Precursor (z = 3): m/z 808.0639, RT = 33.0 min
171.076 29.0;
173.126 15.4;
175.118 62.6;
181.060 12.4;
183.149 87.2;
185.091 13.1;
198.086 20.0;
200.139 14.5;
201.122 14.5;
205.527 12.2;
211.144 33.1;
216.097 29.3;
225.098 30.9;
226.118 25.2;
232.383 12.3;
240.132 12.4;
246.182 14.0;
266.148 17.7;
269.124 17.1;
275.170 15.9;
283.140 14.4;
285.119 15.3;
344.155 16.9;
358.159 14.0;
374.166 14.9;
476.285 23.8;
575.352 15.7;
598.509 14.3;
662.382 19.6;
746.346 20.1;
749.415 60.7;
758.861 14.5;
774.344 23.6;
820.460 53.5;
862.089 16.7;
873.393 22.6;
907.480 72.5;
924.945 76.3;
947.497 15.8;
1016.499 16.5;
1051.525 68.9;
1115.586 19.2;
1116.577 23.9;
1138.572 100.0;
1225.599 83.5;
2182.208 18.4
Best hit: (cam)-ASASGSGAQVGGPISSGSSASSVTVTR - likely, 70%
Identified fragments: 173.126 is internal-IS-CO | 175.118 is y1 | 183.149 is internal-PI-CO | 198.086 is b2-H2O | 201.122 is internal-IS | 211.144 is internal-PI | 216.097 is b2 | 269.124 is b3-H2O | 344.155 is internal-SGAQ | 374.166 is b4 | 476.285 is y4 | 575.352 is y5 | 662.382 is y6 | 746.346 is a9 | 749.415 is y7 | 774.344 is b9 | 820.460 is y8 | 873.393 is b10 | 907.480 is y9 | 1016.499 is y23-NH3(2+) | 1051.525 is y11 | 1138.572 is y12 | 1225.599 is y13

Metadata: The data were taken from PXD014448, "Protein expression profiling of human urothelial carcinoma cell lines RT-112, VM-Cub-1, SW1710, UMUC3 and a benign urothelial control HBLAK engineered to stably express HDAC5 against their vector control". Material from Homo sapiens was analysed. Sample details: strain: UM-UC-3; material: cultured cells; genotype: empty vector control; health: urothelial carcinoma; medium: DMEM GlutaMAX with 10% fetal calf serum. The peptides result from digestion with trypsin. Fragmentation by HCD; spectra measured on Q Exactive.